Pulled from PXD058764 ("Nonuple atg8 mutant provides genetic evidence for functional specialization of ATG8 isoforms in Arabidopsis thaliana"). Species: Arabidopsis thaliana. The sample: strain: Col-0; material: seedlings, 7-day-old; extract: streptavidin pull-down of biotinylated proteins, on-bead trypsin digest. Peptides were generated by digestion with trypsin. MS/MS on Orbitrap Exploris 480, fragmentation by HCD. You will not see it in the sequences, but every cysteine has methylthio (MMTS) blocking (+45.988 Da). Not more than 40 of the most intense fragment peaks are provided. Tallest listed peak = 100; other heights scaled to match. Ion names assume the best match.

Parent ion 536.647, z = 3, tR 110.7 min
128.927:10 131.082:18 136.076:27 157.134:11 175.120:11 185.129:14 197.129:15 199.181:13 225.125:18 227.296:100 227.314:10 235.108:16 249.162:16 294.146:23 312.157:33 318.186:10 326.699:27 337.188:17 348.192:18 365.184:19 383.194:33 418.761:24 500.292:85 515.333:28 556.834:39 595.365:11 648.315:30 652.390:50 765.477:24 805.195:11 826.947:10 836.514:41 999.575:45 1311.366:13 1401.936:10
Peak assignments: y1 +R 175.120 | y4 +LNL 515.333 | y5 +H 652.390 | y5(2+) 326.699 | y6 +L 765.477 | y7 +A 836.514 | y7(2+) 418.761 | y8 +Y 999.575 | y8(2+) 500.292 | y9(2+) +L 556.834 | b2 +(pyro)-EL 225.125 | b3 +S 312.157 | b4 +A 383.194 | y5-17(2+) 318.186 | b3-18 294.146 | b4-18 365.184 | a2 197.129 | int. AL-28 157.134 | int. AL 185.129 | int. YA 235.108 | int. LYA 348.192 | immonium Y 136.076
Best candidate: (pyro)-ELSALLYALHLNLR [medium]